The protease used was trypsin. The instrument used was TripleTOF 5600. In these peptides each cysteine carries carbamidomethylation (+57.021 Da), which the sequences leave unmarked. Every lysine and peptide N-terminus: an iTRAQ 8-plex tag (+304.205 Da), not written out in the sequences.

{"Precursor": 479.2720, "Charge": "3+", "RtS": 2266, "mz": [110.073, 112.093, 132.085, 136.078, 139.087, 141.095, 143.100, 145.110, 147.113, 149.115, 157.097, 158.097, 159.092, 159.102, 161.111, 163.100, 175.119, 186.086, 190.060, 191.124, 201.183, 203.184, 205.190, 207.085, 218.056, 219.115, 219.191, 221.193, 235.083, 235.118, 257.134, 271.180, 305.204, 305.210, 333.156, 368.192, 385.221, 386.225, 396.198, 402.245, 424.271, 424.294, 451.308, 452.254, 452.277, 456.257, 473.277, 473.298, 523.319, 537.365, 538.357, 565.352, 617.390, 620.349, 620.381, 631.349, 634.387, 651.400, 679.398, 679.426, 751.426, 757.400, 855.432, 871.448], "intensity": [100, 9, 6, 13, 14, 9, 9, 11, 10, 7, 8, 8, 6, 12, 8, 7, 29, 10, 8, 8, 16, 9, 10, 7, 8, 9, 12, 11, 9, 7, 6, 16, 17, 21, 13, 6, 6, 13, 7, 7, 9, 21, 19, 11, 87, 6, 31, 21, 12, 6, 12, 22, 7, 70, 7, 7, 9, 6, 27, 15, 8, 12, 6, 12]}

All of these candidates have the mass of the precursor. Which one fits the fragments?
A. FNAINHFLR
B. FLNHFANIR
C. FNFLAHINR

Select B (FLNHFANIR). Matched b and y fragment ions: 3 for A, 9 for B and 4 for C.

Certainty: 0.99
Fragment annotation: 175.119 = y1 +R; 402.245 = y3 +NI; 473.277 = y4 +A; 620.349 = y5 +F; 757.400 = y6 +H; 871.448 = y7 +N; 452.277 = b1 +F; 565.352 = b2 +L; 679.398 = b3 +N; 631.349 = b8^2; 271.180 = y2-NH3; 385.221 = y3-NH3; 456.257 = y4-NH3; 424.294 = a1; 537.365 = a2; 651.400 = a3; 186.086 = int(AN); 110.073 = imm. H; 305.210 = intact tag